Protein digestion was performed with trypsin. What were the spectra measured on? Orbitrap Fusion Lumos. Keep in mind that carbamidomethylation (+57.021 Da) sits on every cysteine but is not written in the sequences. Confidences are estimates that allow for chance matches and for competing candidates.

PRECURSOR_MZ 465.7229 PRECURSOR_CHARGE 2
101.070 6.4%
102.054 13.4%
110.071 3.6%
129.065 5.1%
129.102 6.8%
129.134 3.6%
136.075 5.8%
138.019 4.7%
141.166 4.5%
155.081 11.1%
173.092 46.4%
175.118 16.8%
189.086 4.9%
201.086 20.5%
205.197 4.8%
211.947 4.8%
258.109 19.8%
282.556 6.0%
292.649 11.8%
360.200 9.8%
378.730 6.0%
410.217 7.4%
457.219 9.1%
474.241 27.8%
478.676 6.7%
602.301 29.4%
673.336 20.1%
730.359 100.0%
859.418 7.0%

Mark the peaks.
101.070 = Q immonium, 102.054 = E immonium, 129.065 = internal GA, 173.092 = a2, 175.118 = y1, 201.086 = b2, 258.109 = b3, 360.200 = y3, 474.241 = y4, 602.301 = y5, 673.336 = y6, 730.359 = y7

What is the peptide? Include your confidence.
  AEGAQNQGR (confidence 0.99)

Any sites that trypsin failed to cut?
It has none.